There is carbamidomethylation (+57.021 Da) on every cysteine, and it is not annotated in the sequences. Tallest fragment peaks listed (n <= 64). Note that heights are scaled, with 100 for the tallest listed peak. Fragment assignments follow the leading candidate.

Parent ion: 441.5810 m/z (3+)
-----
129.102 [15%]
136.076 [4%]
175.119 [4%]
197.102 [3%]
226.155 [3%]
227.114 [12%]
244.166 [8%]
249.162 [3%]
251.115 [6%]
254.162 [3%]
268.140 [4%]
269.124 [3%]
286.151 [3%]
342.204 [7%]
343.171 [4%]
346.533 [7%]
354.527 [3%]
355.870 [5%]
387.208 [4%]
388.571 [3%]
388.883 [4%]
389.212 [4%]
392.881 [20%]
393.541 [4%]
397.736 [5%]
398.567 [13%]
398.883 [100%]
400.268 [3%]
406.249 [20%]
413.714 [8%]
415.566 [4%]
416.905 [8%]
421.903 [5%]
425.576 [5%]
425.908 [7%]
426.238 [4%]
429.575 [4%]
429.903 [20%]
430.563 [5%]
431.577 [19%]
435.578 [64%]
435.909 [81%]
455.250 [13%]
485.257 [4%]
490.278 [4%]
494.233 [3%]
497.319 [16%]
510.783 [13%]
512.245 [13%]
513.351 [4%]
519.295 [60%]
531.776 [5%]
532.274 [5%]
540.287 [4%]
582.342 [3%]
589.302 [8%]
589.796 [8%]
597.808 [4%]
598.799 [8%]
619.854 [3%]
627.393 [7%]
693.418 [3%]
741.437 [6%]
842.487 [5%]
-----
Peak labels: y2 +PK (244.166), y3 +R (400.268), y4 +P (497.319), y4²⁺ (249.162), y7²⁺ +TGR (406.249), y9²⁺ +PE (519.295), y9³⁺ (346.533), y10³⁺ +R (398.567), b2 +(ac)-SR (286.151), b4 +PE (512.245), b7²⁺ +TGR (413.714), b9²⁺ +PR (540.287), y1-H2O (129.102), y2-H2O (226.155), y6-NH3 (693.418), y7-NH3²⁺ (397.736), y9-NH3²⁺ (510.783), b2-H2O (268.140), b2-NH3 (269.124), b4-H2O (494.233), b9-NH3²⁺ (531.776), prec-H2O³⁺ (435.578), prec-NH3³⁺ (435.909), int RP (254.162), b9-NH3²⁺+i (532.274)
Peptide matches:
1) (ac)-SRPETGRPRPK [80%]

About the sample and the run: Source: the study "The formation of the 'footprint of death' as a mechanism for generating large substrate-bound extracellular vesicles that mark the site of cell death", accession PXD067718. Species: Homo sapiens. A431 cells treated with ABT-737 plus S63845; FOOD enriched in situ by PBS washes and trypsin/EDTA, lysed; SDS-PAGE, 10 bands per lane, in-gel trypsin digestion; nano-LC C18, Orbitrap Eclipse, positive DDA, HCD. Sample conditions: strain: A431; treatment: BH3-mimetic cocktail (ABT-737 plus S63845); dose: 2.5 µM ABT-737, 0.5 µM S63845. Digestion enzyme: trypsin. How were the spectra acquired? On Orbitrap Eclipse, using HCD.